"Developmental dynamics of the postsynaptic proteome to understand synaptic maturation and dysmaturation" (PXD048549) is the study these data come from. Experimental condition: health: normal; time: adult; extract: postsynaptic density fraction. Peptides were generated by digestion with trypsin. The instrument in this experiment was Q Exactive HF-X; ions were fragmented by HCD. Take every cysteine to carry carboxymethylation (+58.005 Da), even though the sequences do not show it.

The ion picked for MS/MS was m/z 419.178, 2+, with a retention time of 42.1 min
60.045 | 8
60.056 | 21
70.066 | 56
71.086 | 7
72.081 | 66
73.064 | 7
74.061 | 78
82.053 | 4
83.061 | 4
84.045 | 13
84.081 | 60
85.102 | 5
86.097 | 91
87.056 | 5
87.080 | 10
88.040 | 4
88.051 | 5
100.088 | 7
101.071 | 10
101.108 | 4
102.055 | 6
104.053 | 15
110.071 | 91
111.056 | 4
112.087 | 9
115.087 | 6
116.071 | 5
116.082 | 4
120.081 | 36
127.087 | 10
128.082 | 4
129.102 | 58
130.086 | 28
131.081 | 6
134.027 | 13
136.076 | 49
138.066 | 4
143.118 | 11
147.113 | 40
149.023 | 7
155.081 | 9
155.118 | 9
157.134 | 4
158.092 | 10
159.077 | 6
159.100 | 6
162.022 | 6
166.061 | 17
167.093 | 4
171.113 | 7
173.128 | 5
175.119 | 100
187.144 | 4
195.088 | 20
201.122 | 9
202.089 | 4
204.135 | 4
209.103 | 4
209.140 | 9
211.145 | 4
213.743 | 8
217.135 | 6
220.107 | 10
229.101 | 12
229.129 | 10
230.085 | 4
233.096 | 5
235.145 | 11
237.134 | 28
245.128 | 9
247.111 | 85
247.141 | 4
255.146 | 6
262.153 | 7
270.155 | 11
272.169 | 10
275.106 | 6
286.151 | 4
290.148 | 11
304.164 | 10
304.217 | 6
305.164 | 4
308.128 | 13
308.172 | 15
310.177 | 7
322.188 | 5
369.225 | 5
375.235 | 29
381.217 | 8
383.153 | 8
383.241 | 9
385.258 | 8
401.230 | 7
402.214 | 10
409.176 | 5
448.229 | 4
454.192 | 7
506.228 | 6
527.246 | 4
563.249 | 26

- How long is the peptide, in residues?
  Number of residues: 7.

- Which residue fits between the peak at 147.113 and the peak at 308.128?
  Measured gap 161.015 versus residue mass 161.015: a match to cysteine (C) with carboxymethylation.

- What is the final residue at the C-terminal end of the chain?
  K = lysine.

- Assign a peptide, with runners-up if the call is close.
    CLGPTCK, 95%

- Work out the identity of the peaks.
  Imm-P = 70.066, Imm-T = 74.061, Imm-K-NH3 = 84.081, Imm-L/I = 86.097, Imm-K = 101.108, y(1)-H2O = 129.102, y(1)-NH3 = 130.086, a(1) = 134.027, y(1) = 147.113, a(2) = 247.111, b(2) = 275.106, y(2) = 308.128, y(3) = 409.176, y(4) = 506.228, y(5) = 563.249

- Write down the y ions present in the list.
  y1, y2, y3, y4 and y5.